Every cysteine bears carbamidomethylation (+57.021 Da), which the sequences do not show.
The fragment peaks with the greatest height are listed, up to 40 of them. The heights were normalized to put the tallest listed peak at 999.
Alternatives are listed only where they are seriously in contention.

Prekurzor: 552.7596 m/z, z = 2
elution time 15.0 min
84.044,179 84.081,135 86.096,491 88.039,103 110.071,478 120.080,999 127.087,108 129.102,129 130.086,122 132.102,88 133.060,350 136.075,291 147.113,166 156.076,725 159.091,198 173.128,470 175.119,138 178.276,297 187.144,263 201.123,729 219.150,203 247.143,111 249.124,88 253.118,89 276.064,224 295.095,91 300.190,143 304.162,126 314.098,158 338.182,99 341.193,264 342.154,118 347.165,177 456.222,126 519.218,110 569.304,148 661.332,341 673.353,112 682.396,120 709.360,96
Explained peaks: 147.113 y1, 341.193 y3, 456.222 y4, 569.304 y5, 276.064 b2, 129.102 y1-H2O, 130.086 y1-NH3, 88.039 a1, 84.081 Imm-K-NH3, 86.096 Imm-L/I, 110.071 Imm-H, 120.080 Imm-F
Suggested sequence: DCFILDHGK
Match probability: 0.95
Runners-up: none found
Modifications: only the fixed ones; Calculated mass: 1103.5070 Da; Precursor error: -2.1 ppm; Share of listed intensity explained: 36%; Bond coverage: 5 of 8; Measured neutral mass: 1103.505 Da; Peptide ends: one end was not made by the enzyme; Residues whose order the peaks leave open: D1-C2, F3-I4, H7-G8

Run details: In terms of species, the sample is from Homo sapiens. The study asks how leader and follower cell subpopulations, isolated from a collectively invading cancer cell population by image-guided selection (SaGA), communicate during cooperative invasion. Conditioned media from the two subpopulations were compared by label-free proteomics to define differences in their secreted proteins. Enzyme used for proteolysis: trypsin. MS2 spectra: HCD, acquired on Thermo Orbitrap Fusion Lumos Tribrid.